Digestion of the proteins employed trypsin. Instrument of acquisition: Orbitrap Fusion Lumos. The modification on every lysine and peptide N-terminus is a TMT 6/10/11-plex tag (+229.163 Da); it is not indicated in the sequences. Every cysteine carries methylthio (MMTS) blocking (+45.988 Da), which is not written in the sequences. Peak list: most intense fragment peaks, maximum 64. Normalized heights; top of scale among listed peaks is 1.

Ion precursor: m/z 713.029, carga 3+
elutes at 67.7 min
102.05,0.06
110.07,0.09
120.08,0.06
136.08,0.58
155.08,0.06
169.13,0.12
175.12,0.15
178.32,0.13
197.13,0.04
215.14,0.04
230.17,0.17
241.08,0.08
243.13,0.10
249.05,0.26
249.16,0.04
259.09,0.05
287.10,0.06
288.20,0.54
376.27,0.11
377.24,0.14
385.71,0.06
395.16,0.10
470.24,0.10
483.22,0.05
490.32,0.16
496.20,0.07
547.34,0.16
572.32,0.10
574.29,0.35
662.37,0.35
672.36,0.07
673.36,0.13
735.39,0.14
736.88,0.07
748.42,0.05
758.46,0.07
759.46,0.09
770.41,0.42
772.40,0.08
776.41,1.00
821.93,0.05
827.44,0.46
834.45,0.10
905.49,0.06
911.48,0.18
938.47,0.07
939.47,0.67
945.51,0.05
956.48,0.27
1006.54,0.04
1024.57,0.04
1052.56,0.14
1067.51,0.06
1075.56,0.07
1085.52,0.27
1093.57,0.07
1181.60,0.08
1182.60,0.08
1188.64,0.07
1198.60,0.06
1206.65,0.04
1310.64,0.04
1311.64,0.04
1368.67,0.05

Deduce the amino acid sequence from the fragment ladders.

The precursor sits at m/z 713.029 with charge 3+, so the neutral mass is 2136.065 Da.

y ladder, starting at 19.018 for water plus a proton, read from the C-terminus:
y1 175.12: +156.10 = R
y2 288.20: +113.08 = L/I
y ion 574.29: +286.09 = a gap of unknown composition
y ion 673.36: +99.07 = V
y ion 770.41: +97.05 = P
y ion 827.44: +57.03 = G
y ion 956.48: +129.04 = E
y ion 1085.52: +129.04 = E
y ion 1198.60: +113.08 = L/I
What is left from the last y ion to MH+: 938.47 = a gap of unknown composition

b ions read from the N-terminal end; the starting point is a proton (1.007):
b1 377.24: +376.23 = F with the terminal +229.16
b2 490.32: +113.08 = L/I
b3 547.34: +57.02 = G
b4 662.37: +115.03 = a mass that would fit D
b5 776.41: +114.04 = N
b6 939.47: +163.06 = Y
b7 1052.56: +113.09 = L/I
b8 1181.60: +129.04 = E
b9 1310.64: +129.04 = E

From these steps alone: FLG(115.03 Da)NYLEEGPV(286.09 Da)LR. Any L could be I.

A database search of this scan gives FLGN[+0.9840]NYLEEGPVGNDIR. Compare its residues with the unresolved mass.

- N[+0.9840]: calculated 115.027, observed 115.03
- GND: calculated 286.091, observed 286.09
The whole peptide comes to 2136.069 Da, against 2136.065 measured.

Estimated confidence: near certain
Peak assignments:
| m/z | ion |
|---|---|
| 102.05 | E immonium |
| 120.08 | F immonium |
| 136.08 | Y immonium |
| 155.08 | internal GP |
| 169.13 | internal PV-CO |
| 175.12 | y1 |
| 197.13 | internal PV |
| 215.14 | internal LE-CO |
| 230.17 | tag ion |
| 241.08 | internal EE-H2O |
| 243.13 | internal LE |
| 259.09 | internal EE |
| 287.10 | internal GN[+0.9840]N |
| 288.20 | y2 |
| 377.24 | b1 |
| 385.71 | y7++ |
| 483.22 | internal PVGND |
| 490.32 | b2 |
| 547.34 | b3 |
| 574.29 | y5 |
| 662.37 | b4 |
| 673.36 | y6 |
| 748.42 | a5 |
| 770.41 | y7 |
| 776.41 | b5 |
| 827.44 | y8 |
| 911.48 | a6 |
| 938.47 | y9-H2O |
| 939.47 | b6 |
| 956.48 | y9 |
| 1024.57 | a7 |
| 1052.56 | b7 |
| 1067.51 | y10-H2O |
| 1085.52 | y10 |
| 1181.60 | b8 |
| 1182.60 | b8 13C |
| 1198.60 | y11 |
| 1310.64 | b9 |
| 1311.64 | b9 13C |